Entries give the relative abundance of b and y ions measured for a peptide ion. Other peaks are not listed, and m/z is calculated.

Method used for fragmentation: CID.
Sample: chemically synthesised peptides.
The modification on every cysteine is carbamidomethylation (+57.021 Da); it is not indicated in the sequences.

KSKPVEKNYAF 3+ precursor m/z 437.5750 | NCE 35
166.09 68 = y1
216.13 4 = b2
221.14 1 = b4^2+
237.12 6 = y2
270.68 1 = b5^2+
335.20 1 = b6^2+
344.23 4 = b3
399.25 1 = b7^2+
400.19 1 = y3
435.72 1 = y7^2+
441.28 1 = b4
456.27 3 = b8^2+
484.25 3 = y8^2+
514.23 3 = y4
537.80 12 = b9^2+
540.35 2 = b5
548.30 2 = y9^2+
573.32 100 = b10^2+
591.81 27 = y10^2+
642.32 3 = y5
669.39 2 = b6
771.37 4 = y6
797.49 1 = b7
870.44 1 = y7
911.53 1 = b8
967.49 3 = y8

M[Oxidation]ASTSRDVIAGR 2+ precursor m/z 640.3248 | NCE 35
219.08 2 = b2
232.14 3 = y2
303.18 9 = y3
306.11 1 = b3
315.68 1 = y6^2+
383.16 1 = b7^2+
393.73 3 = y7^2+
407.16 2 = b4
416.26 12 = y4
432.70 2 = b8^2+
437.25 4 = y8^2+
487.77 4 = y9^2+
489.24 3 = b9^2+
494.19 3 = b5
515.33 100 = y5
531.29 37 = y10^2+
553.27 3 = b11^2+
566.81 11 = y11^2+
650.29 3 = b6
765.32 65 = b7
786.46 2 = y7
864.39 9 = b8
873.49 2 = y8
974.54 1 = y9
977.47 15 = b9
1048.51 10 = b10
1061.57 4 = y10
1105.53 13 = b11
1132.61 4 = y11

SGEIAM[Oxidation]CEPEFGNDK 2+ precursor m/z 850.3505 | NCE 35
262.14 2 = y2
274.10 7 = b3
376.18 2 = y3
387.19 6 = b4
433.20 25 = y4
458.22 7 = b5
468.21 1 = y8^2+
548.22 1 = y9^2+
580.27 31 = y5
605.26 11 = b6
657.26 12 = y11^2+
709.32 3 = y6
713.80 21 = y12^2+
765.29 9 = b7
778.32 4 = y13^2+
806.37 100 = y7
894.33 43 = b8
935.41 22 = y8
991.39 1 = b9
1095.44 43 = y9
1120.43 26 = b10
1242.48 45 = y10
1267.50 25 = b11
1313.51 54 = y11
1324.52 3 = b12
1426.60 2 = y12
1438.56 5 = b13
1553.59 6 = b14
1555.64 1 = y13

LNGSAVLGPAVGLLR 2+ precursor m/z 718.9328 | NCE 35
228.13 1 = b2
285.16 1 = b3
288.20 2 = y2
363.24 1 = y7^2+
372.19 1 = b4
401.29 1 = y3
443.22 2 = b5
448.29 1 = y9^2+
458.31 12 = y4
533.34 1 = y11^2+
542.29 9 = b6
557.38 3 = y5
605.37 1 = y13^2+
628.41 2 = y6
655.38 17 = b7
662.39 1 = y14^2+
712.40 1 = b8
725.47 31 = y7
782.49 100 = y8
809.45 1 = b9
880.49 1 = b10
895.57 48 = y9
979.56 7 = b11
994.64 15 = y10
1036.58 1 = b12
1065.68 4 = y11
1149.66 1 = b13
1152.71 1 = y12
1209.73 2 = y13
1262.75 1 = b14

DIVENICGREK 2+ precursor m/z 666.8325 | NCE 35
229.12 31 = b2
276.16 4 = y2
325.16 1 = y5^2+
328.19 17 = b3
381.70 2 = y6^2+
432.26 4 = y3
438.72 18 = y7^2+
457.23 10 = b4
489.28 33 = y4
503.24 38 = y8^2+
529.26 1 = b9^2+
552.78 100 = y9^2+
571.27 11 = b5
593.78 1 = b10^2+
609.32 80 = y10^2+
649.31 87 = y5
684.36 15 = b6
762.39 33 = y6
844.39 2 = b7
876.44 79 = y7
901.41 1 = b8
1005.48 65 = y8
1057.51 12 = b9
1104.55 27 = y9
1186.55 24 = b10

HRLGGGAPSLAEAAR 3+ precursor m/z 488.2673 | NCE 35
147.59 1 = b2^2+
159.10 1 = y3^2+
175.12 3 = y1
204.13 1 = b3^2+
232.64 1 = b4^2+
246.16 4 = y2
259.14 2 = y5^2+
261.15 1 = b5^2+
289.66 4 = b6^2+
294.17 3 = b2
315.68 2 = y6^2+
317.19 14 = y3
325.18 30 = b7^2+
359.20 1 = y7^2+
373.71 14 = b8^2+
407.72 100 = y8^2+
417.22 25 = b9^2+
443.24 2 = y9^2+
446.24 36 = y4
464.27 1 = b4
471.75 1 = y10^2+
473.76 31 = b10^2+
500.26 5 = y11^2+
509.28 41 = b11^2+
517.27 71 = y5
521.29 1 = b5
528.78 1 = y12^2+
573.80 12 = b12^2+
578.32 5 = b6
585.32 2 = y13^2+
609.32 5 = b13^2+
630.36 23 = y6
644.84 4 = b14^2+
649.35 89 = b7
663.37 4 = y14^2+
717.39 23 = y7
746.41 1 = b8
814.44 17 = y8
833.44 4 = b9
885.48 1 = y9
942.50 1 = y10
946.52 1 = b10
999.52 1 = y11
1017.56 1 = b11
1056.54 1 = y12
1169.63 1 = y13

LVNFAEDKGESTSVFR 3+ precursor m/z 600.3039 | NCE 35
175.12 1 = y1
211.13 1 = y3^2+
213.16 5 = b2
254.65 1 = y4^2+
305.17 1 = y5^2+
322.19 3 = y2
327.20 3 = b3
348.69 1 = y6^2+
413.21 1 = y7^2+
421.26 4 = y3
441.72 1 = y8^2+
459.24 1 = b8^2+
474.27 4 = b4
487.75 1 = b9^2+
505.77 1 = y9^2+
508.29 10 = y4
545.31 3 = b5
552.27 8 = b10^2+
563.28 5 = y10^2+
595.79 1 = b11^2+
609.34 5 = y5
627.80 12 = y11^2+
646.31 3 = b12^2+
663.32 17 = y12^2+
674.35 2 = b6
689.83 3 = b13^2+
696.37 6 = y6
736.85 15 = y13^2+
739.36 1 = b14^2+
789.38 1 = b7
793.88 100 = y14^2+
812.90 1 = b15^2+
825.41 1 = y7
843.41 3 = y15^2+
882.43 1 = y8
917.47 1 = b8
974.49 1 = b9
1010.53 1 = y9
1103.54 2 = b10
1125.55 1 = y10
1190.57 1 = b11
1254.60 1 = y11
1291.62 1 = b12

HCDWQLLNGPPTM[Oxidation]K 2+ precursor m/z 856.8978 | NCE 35
294.15 23 = y2
298.10 21 = b2
395.20 18 = y3
413.12 23 = b3
437.23 8 = y8^2+
477.22 6 = b7^2+
492.25 9 = y4
534.24 4 = b8^2+
589.30 40 = y5
599.20 15 = b4
611.28 17 = b10^2+
646.32 49 = y6
708.35 19 = y12^2+
710.33 33 = b12^2+
727.26 41 = b5
760.37 46 = y7
783.85 20 = b13^2+
788.37 23 = y13^2+
840.35 87 = b6
873.45 15 = y8
953.43 70 = b7
986.53 27 = y9
1067.47 53 = b8
1114.59 7 = y10
1124.49 100 = b9
1221.55 50 = b10
1300.67 28 = y11
1318.60 2 = b11
1415.70 24 = y12
1419.65 26 = b12
1566.68 20 = b13
1575.73 5 = y13